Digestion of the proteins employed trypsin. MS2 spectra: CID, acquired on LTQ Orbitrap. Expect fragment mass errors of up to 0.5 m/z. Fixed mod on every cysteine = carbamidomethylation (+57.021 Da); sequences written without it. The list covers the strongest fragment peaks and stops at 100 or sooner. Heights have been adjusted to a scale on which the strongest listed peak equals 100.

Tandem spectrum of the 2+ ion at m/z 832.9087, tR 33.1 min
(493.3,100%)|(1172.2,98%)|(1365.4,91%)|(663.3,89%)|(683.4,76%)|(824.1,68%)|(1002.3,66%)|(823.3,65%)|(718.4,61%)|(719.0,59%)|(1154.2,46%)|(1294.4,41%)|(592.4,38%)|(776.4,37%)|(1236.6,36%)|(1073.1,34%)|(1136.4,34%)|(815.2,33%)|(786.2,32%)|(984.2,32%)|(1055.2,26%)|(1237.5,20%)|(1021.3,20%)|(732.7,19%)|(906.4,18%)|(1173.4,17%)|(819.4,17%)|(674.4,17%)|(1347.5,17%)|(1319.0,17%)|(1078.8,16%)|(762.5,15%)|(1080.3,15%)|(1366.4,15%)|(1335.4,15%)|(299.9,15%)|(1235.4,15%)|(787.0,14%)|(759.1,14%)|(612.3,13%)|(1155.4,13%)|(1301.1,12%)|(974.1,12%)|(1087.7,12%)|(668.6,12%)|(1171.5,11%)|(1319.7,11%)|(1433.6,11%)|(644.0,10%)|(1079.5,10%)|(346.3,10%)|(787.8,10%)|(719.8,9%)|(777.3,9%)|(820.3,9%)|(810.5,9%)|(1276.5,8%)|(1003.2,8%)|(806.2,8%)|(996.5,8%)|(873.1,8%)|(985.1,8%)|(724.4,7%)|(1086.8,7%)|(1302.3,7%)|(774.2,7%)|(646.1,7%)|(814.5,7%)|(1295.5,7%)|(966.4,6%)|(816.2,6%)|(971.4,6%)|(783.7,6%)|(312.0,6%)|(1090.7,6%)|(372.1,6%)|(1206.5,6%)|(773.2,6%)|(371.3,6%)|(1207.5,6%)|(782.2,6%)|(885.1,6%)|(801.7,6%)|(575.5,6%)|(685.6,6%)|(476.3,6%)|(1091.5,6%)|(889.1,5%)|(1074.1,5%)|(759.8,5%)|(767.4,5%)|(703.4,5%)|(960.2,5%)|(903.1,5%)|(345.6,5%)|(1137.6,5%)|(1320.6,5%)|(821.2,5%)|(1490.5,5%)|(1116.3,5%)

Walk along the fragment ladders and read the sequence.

The precursor appears at m/z 832.9087 with charge 2+; its neutral mass is 1663.803 Da.

The y series is read from the C-terminus and starts from water plus a proton (19.018):
y? 493.3: +474.3 = a gap, not read here
y? 592.4: +99.1 = V
y? 663.3: +70.9 = A
y? 762.5: +99.2 = V
y? 819.4: +56.9 = G
y? 906.4: +87.0 = S
y? 1021.3: +114.9 = D
y? 1136.4: +115.1 = D
y? 1294.4: +158.0 = a gap that could be A + S, or G + T
y? 1365.4: +71.0 = A
End of the y ladder to MH+: 299.4 = a gap that could be L/I + W

Series: b; read from: N-terminus; start: a proton (1.007):
b2 299.9: +298.9 = a gap that could be L/I + W
b? 644.0: +344.1 = a gap, not read here
b? 759.1: +115.1 = D
b? 903.1: +144.0 = a gap that could be G + S
b? 1002.3: +99.2 = V
b? 1172.2: +169.9 = a gap that could be A + V, or G + L/I
b? 1319.7: +147.5 = F
b? 1433.6: +113.9 = N
b? 1490.5: +56.9 = G
Remaining mass between the last b ion and MH+ - H2O: 156.3 = R

Reading, N- to C-terminus: <298.9>A<158.0>DDSGVAVFNGR (unresolved stretches are given as masses).

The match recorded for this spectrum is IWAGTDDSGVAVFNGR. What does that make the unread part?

IW accounts for the 298.9 gap (calc. 299.163).
GT accounts for the 158.0 gap (calc. 158.069).
Peptide mass: 1663.795 Da (calculated).

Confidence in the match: high
Fragment assignments:
299.9	b2
493.3	y4
592.4	y5
644.0	b6
646.1	y6-NH3
663.3	y6
683.4	y14²⁺
759.1	b7
762.5	y7
776.4	y15²⁺
819.4	y8
820.3	y8 13C
824.1	parent-H2O²⁺
885.1	b9-H2O
903.1	b9
906.4	y9
1002.3	b10
1003.2	b10 13C
1021.3	y10
1055.2	b11-H2O
1136.4	y11
1137.6	y11 13C
1172.2	b12
1276.5	y13-H2O
1294.4	y13
1295.5	y13 13C
1319.7	b13
1320.6	b13 13C
1347.5	y14-H2O
1365.4	y14
1366.4	y14 13C
1433.6	b14
1490.5	b15